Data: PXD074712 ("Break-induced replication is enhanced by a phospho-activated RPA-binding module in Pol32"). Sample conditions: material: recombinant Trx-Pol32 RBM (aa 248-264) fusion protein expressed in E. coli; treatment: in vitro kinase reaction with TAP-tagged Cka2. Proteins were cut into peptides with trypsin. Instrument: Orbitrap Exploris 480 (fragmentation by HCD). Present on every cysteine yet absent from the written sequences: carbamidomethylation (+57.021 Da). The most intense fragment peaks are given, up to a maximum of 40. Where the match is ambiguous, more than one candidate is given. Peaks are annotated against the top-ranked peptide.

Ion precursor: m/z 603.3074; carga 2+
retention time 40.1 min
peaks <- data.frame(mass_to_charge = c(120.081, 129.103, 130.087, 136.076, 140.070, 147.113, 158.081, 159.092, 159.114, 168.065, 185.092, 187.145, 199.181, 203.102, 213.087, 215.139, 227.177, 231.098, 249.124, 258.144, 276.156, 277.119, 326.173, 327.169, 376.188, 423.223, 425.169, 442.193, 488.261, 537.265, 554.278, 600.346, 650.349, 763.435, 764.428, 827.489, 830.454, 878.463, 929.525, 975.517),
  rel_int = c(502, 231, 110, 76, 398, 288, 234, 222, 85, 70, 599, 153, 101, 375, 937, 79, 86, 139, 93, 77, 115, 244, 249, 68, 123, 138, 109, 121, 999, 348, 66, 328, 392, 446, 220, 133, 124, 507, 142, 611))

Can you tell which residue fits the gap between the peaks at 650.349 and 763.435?
The interval measures 113.086 and matches leucine or isoleucine (L/I), residue mass 113.084.

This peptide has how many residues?
Its length is 10 residues.

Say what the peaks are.
  488.261 y8++
  213.087 b2-H2O
  975.517 y8
  878.463 y7
  120.081 immonium F
  763.435 y6
  650.349 y5
  203.102 a2
  537.265 y4
  147.113 y1
  326.173 internal PDL
  129.103 y1-H2O
  231.098 b2
  423.223 y3
  276.156 y2
  130.087 y1-NH3
  425.169 b4-H2O
  199.181 internal LL-CO
  227.177 internal LL
  258.144 y2-H2O

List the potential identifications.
{"ETPDLLNFEK": "99%"}
Likely also present: FEVMVPGGTLR, charge 2, m/z 603.32; its peaks: b2 277.119, b3 376.188, y6 600.346, y8 830.454, y9 929.525